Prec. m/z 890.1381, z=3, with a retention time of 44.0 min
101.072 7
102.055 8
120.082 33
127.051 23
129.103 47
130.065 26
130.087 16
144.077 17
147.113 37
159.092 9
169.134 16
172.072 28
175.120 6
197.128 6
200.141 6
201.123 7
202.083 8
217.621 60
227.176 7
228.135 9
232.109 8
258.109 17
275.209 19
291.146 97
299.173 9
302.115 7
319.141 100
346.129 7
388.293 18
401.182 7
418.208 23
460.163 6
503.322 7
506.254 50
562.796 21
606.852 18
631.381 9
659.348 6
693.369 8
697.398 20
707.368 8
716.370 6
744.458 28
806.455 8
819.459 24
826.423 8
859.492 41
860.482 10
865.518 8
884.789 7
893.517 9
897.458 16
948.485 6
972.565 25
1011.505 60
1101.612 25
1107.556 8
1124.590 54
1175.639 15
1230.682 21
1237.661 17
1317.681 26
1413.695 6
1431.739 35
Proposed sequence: (cam)-NFVASHIANILNSEELDIQDLKK
Estimated confidence: more likely than not
Interpreted peaks: [(101.072, "imm(Q)"), (102.055, "imm(E)"), (120.082, "imm(F)"), (129.103, "y_1-H2O+"), (130.087, "y_1-NH3+"), (144.077, "a_1+"), (147.113, "y_1+"), (172.072, "b_1+"), (200.141, "internal-NI-CO"), (202.083, "internal-NS"), (227.176, "internal-IL"), (228.135, "internal-NI"), (275.209, "y_2+"), (291.146, "a_2+"), (299.173, "internal-IAN"), (302.115, "b_2-NH3+"), (319.141, "b_2+"), (388.293, "y_3+"), (401.182, "b_3-NH3+"), (418.208, "b_3+"), (503.322, "y_4+"), (506.254, "b_9++"), (562.796, "b_10++"), (631.381, "y_5+"), (659.348, "y_11++"), (707.368, "y_12-H2O++"), (716.370, "y_12++"), (744.458, "y_6+"), (826.423, "b_7+"), (859.492, "y_7+"), (897.458, "b_8+"), (972.565, "y_8+"), (1011.505, "b_9+"), (1101.612, "y_9+"), (1107.556, "b_10-NH3+"), (1124.590, "b_10+"), (1175.639, "y_21++"), (1230.682, "y_10+"), (1237.661, "b_11+"), (1317.681, "y_11+"), (1431.739, "y_12+")]

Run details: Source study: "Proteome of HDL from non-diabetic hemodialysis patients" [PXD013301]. This sample is of Homo sapiens origin. The sample: material: HDL from plasma; clinical group: hemodialysis, non-diabetic. For digestion, trypsin was used. The peptides were measured on Q Exactive.